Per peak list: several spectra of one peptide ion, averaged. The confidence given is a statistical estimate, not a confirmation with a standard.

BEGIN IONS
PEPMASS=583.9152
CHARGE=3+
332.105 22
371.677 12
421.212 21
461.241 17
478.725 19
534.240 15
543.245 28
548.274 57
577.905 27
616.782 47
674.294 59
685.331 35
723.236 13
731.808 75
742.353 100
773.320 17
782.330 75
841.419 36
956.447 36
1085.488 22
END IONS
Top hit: DATDDFEDVGHSNTAR - very strong
Molecular formula: C70H104N22O31; Theoretical neutral mass: 1748.7238 Da; Cleavages seen: 11 of 15
Fragment ions: 332.105 -> int. TDD, 371.677 -> y7++, 421.212 -> y8++, 461.241 -> y4, 478.725 -> y9++, 534.240 -> y10-H2O++, 543.245 -> y10++, 548.274 -> y5, 577.905 -> prec-H2O+++, 616.782 -> y11++, 674.294 -> y12++, 685.331 -> y6, 731.808 -> y13++, 742.353 -> y7, 773.320 -> y14-H2O++, 782.330 -> y14++, 841.419 -> y8, 956.447 -> y9, 1085.488 -> y10

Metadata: Species sampled: Zea mays. The method of fragmentation was CID.